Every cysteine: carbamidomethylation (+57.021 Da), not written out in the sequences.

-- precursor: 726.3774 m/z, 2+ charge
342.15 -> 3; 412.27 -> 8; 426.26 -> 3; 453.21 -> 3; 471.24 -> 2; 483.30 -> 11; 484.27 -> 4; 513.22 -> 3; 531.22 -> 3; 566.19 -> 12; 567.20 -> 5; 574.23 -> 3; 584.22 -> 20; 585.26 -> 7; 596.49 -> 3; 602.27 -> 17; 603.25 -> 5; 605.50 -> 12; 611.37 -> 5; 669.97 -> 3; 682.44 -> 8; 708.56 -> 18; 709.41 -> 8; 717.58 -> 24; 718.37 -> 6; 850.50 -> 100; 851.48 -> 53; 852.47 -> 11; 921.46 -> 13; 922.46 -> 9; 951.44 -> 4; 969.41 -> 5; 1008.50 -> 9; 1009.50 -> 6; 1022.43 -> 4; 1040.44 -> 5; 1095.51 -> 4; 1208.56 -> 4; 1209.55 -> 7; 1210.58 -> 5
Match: LEGGSSAPAAQAPAPK
Probability: 99%
Elemental formula: C62H102N18O22
Calculated monoisotopic mass: 1450.7416 Da
Error: -0.9 ppm
Matched intensity: 82%
Cleavages seen: 11 of 15
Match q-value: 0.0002
Precursor neutral mass: 1450.740 Da
Stretches of unproven order: P8-A9, P13-A14, P15-K16
Peak assignments: 850.50 [y9], 851.48 [y9 13C], 717.58 [parent-H2O^2+], 584.22 [b7-H2O], 602.27 [b7], 921.46 [y10], 605.50 [y14^2+], 483.30 [y5], 922.46 [y10 13C], 1008.50 [y11], 682.44 [y7], 412.27 [y4], 1209.55 [y14], 1009.50 [y11 13C], 1210.58 [y14 13C], 611.37 [y6], 603.25 [b7 13C], 969.41 [b11], 1040.44 [b12], 1208.56 [b14], 1022.43 [b12-H2O], 1095.51 [y12], 484.27 [y5 13C], 951.44 [b11-H2O], 426.26 [b5-H2O], 531.22 [b6], 669.97 [y15^2+], 574.23 [a7], 513.22 [b6-H2O]

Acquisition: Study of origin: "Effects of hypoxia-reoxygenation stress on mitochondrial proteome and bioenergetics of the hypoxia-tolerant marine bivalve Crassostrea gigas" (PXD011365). Origin (species): Magallana gigas. The protease used was trypsin. Expect fragment mass errors of up to 0.5 m/z.